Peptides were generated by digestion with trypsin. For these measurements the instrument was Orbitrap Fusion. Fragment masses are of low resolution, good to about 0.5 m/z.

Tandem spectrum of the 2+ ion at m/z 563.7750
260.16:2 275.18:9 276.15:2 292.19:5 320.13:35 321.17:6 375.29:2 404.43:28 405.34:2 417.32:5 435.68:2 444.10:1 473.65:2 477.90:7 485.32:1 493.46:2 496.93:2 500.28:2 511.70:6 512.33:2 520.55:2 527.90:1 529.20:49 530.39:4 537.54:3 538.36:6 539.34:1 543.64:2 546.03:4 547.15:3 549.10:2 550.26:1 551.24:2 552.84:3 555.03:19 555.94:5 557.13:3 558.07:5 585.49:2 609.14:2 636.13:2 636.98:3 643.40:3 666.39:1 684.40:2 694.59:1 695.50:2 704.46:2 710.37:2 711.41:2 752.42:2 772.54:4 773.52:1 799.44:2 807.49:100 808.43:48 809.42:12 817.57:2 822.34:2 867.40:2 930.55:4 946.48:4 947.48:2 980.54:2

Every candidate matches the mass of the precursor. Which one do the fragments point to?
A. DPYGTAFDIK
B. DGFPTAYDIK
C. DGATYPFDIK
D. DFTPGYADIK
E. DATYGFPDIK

Result: B, DGFPTAYDIK. Count of matched b and y ions: 6 for A, 13 for B, 6 for C, 7 for D and 5 for E.

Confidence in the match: 99%
Labelled peaks: 807.49 is y7, 808.43 is y7+i, 320.13 is b3, 404.43 is y7(2+), 555.03 is parent-H2O(2+), 477.90 is y8(2+), 538.36 is y4, 292.19 is a3, 417.32 is b4, 260.16 is y2, 500.28 is b5-H2O, 710.37 is y6, 539.34 is y4+i